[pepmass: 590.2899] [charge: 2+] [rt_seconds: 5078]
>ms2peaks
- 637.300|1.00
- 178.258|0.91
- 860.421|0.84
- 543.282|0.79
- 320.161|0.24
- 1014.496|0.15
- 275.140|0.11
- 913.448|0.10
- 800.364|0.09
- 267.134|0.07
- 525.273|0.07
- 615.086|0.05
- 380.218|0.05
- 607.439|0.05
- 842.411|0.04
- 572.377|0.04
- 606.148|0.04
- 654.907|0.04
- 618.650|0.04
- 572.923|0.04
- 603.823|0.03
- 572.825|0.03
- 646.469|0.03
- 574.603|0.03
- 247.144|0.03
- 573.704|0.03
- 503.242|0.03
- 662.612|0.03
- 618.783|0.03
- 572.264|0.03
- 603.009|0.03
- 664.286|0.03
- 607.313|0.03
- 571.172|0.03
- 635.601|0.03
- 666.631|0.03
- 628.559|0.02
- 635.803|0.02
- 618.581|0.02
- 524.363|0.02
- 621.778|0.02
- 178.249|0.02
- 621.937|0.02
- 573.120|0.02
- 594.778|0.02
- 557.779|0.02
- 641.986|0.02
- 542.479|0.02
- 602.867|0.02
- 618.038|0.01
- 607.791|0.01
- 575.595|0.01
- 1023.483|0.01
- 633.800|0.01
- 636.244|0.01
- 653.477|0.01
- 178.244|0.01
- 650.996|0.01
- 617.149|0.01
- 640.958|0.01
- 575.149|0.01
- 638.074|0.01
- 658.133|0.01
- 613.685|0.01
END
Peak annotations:
mz,ion
267.13,y2 +TF
380.22,y3 +L
543.28,y4 +Y
860.42,y7 +PGY
1023.48,y8 +Y
320.16,b3 +GVY
637.30,b6 +PGY
800.36,b7 +Y
913.45,b8 +L
1014.50,b9 +T
525.27,y4-H2O
842.41,y7-H2O
Putative peptide: GVYPGYYLTF (0.99)
PTMs: none
Theoretical neutral mass: 1178.5648 Da
Error: +0.4 ppm
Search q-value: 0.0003
Taxon: Homo sapiens
Observed mass: 1178.565 Da

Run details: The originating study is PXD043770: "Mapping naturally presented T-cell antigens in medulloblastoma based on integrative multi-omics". Organism(s): Homo sapiens. The sample: material: brain tumor tissue; clinical group: medulloblastoma; extract: HLA class I immunoprecipitation (W6/32). Measurement was carried out with no protease digestion. The instrument in this experiment was Orbitrap Fusion Lumos; ions were fragmented by CID.